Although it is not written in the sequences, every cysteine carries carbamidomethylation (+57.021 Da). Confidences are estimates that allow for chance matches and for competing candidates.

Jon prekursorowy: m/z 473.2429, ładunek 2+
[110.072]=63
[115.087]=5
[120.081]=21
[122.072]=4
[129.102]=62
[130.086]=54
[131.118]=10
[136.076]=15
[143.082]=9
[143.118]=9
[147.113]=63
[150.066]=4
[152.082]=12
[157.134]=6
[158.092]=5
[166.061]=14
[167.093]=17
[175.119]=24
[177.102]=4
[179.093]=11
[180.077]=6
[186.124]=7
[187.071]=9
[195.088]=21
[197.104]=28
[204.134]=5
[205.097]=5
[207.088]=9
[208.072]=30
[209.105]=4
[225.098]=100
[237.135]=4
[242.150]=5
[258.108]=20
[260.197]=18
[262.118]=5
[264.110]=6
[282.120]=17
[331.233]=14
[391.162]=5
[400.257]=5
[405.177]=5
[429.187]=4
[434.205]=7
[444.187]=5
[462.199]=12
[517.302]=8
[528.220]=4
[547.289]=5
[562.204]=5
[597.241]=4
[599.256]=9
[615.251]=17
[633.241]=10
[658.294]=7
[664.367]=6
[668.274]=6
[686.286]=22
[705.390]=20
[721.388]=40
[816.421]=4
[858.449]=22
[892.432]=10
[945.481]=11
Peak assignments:
y1: 147.113
y2: 260.197
y3: 331.233
y5: 517.302
y6: 664.367
y7: 721.388
y8: 858.449
b2: 225.098
b3: 282.120
b4: 429.187
b6: 615.251
b7: 686.286
y1-H2O: 129.102
y1-NH3: 130.086
b2-H2O: 207.088
b3-H2O: 264.110
b6-H2O: 597.241
b7-H2O: 668.274
a2: 197.104
a7: 658.294
precursor: 945.481
internal HG-CO: 167.093
internal GF-CO: 177.102
internal GE: 187.071
internal HG: 195.088
internal GF: 205.097
internal GEA: 258.108
internal GFG: 262.118
internal GFGE: 391.162
internal FGEA: 405.177
immonium H: 110.072
immonium F: 120.081
Rank 1: SHGFGEAIK 0.99
Formula: C42H64N12O13
Error: -0.4 ppm
Matched intensity: 71%
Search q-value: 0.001
Precursor neutral mass: 944.471 Da
Residues the ladder does not order: G5-E6

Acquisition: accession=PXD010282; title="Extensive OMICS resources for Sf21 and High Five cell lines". The study's record names Spodoptera frugiperda and Trichoplusia ni. Sample details: strain: Sf21; material: cells; extract: tryptic peptides, high pH reversed-phase prefractionated; method: MaxQuant Andromeda peak list, HCD FTMS. The peptides come from proteins digested with trypsin. Fragment peaks have been charge-reduced to 1+ wherever their charge could be determined.